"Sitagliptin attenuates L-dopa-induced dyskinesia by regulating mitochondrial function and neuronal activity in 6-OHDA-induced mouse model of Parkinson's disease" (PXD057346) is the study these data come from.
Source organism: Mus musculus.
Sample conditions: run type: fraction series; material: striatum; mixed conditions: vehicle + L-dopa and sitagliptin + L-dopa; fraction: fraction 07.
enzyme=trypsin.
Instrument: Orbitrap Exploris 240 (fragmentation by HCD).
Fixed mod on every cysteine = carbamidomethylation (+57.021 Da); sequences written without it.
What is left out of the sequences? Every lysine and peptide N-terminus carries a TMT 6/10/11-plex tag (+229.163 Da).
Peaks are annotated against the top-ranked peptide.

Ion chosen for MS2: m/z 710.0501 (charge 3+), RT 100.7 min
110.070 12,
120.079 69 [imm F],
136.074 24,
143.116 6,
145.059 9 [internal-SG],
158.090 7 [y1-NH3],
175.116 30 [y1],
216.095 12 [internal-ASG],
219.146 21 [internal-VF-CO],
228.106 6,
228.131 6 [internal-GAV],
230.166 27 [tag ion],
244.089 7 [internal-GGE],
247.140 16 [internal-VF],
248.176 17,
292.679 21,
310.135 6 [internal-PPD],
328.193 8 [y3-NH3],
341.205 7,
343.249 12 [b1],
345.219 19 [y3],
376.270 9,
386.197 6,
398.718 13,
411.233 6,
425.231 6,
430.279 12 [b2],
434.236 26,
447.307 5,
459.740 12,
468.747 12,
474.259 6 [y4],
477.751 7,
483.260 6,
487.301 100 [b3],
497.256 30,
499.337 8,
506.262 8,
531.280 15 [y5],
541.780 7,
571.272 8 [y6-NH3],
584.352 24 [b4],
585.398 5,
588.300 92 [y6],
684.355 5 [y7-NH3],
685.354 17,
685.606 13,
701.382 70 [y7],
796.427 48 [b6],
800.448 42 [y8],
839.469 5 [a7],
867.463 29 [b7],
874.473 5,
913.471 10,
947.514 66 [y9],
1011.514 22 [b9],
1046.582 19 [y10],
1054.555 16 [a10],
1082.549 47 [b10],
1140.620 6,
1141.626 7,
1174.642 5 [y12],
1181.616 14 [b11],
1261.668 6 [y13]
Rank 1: LSGPPDASGAVFVLGGEGLR
Posterior probability: 0.99
Modifications: only the fixed ones
Monoisotopic mass: 2127.1527 Da
Error: -11.4 ppm
Explained intensity: 74%
Backbone bonds with an ion: 17 of 19
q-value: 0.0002
Protein's organism: Mus musculus
Order taken from the database: P5-D6, G18-L19